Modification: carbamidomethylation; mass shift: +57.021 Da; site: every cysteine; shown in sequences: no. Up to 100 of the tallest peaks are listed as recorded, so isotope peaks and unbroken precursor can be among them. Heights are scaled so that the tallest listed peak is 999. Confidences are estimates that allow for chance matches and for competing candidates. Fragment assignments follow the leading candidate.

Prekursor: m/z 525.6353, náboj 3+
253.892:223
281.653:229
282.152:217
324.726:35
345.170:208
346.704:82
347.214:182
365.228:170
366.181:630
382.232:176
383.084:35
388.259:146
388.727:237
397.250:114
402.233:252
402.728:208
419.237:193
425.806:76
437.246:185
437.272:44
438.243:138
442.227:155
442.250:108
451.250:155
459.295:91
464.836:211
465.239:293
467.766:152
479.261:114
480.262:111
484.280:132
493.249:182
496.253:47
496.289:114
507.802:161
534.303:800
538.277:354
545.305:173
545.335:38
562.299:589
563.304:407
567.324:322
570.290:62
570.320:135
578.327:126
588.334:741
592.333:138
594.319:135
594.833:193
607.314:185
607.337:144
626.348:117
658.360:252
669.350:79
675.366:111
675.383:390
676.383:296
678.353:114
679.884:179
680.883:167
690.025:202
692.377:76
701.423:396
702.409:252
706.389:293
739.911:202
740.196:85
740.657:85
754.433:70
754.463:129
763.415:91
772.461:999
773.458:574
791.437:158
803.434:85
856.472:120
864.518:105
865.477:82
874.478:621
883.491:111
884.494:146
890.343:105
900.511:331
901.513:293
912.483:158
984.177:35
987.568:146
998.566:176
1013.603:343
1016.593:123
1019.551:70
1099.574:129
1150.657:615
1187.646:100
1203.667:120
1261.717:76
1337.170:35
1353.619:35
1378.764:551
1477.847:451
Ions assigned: 388.26 [y4], 459.30 [y5], 588.33 [y6], 701.42 [y7], 772.46 [y8], 900.51 [y9], 1013.60 [y10], 1150.66 [y11], 1378.76 [y13], 1477.85 [y14], 562.30 [b5], 281.65 [b5 2+], 675.38 [b6], 803.43 [b7], 874.48 [b8], 987.57 [b9], 1187.65 [b11], 594.32 [b11 2+], 570.32 [y6-H2O], 754.43 [y8-H2O], 883.49 [y9-NH3], 442.25 [y9-NH3 2+], 567.32 [y11-NH3 2+], 856.47 [b8-H2O], 1099.57 [b10-NH3], 706.39 [b14-NH3 2+], 534.30 [a5], 442.23 [int. QAIE], 479.26 [int. DLHL], 563.30 [b5 isotope], 676.38 [b6 isotope], 773.46 [y8 isotope], 901.51 [y9 isotope]
Peptide: PVDLHLQAIEALGAK (confident, 99%)
Mods: none
Precursor mass error: +0.8 ppm
Intensity explained: 52%
Bonds covered: 10 of 14
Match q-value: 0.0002

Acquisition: The sample originates from Caulobacter vibrioides NA1000. Experimental condition: strain: NA1000; medium: PYE. Protease for the digest: trypsin. Acquisition instrument: timsTOF Pro.